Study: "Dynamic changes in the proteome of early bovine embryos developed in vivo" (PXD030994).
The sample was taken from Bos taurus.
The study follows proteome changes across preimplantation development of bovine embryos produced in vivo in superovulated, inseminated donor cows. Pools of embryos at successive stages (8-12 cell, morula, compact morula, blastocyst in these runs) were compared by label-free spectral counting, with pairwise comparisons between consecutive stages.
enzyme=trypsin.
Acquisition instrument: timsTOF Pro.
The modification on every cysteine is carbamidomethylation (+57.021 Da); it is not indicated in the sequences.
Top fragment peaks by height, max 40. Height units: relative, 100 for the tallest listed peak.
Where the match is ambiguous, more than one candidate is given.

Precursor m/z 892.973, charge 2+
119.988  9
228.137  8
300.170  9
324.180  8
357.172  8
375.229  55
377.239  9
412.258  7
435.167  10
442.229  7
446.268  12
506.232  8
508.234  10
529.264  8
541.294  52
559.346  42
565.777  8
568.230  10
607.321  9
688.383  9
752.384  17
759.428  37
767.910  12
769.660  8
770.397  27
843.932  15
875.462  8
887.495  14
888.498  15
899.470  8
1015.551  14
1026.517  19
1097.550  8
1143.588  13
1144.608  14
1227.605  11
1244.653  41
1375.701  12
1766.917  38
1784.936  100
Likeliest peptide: VQALETQQQAELASLR, probability 99%
Modifications: none
Elemental formula: C75H129N23O27
Calculated mass: 1783.9428 Da
Intensity explained: 70%
Bond coverage: 11 of 15
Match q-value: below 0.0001
Protein's organism: Bos taurus
Precursor neutral mass: 1783.931 Da
Order not fixed by the main ion series: V1-Q2, A3-L4, S14-R16
Assignments: 375.229 -> y3, 446.268 -> y4, 559.346 -> y5, 688.383 -> y6, 759.428 -> y7, 887.495 -> y8, 1015.551 -> y9, 1143.588 -> y10, 1244.653 -> y11, 228.137 -> b2, 412.258 -> b4, 541.294 -> b5, 770.397 -> b7, 1026.517 -> b9, 1097.550 -> b10, 1227.605 -> y11-17, 752.384 -> b7-18, 1784.936 -> precursor, 442.229 -> int. QALE, 888.498 -> y8 13C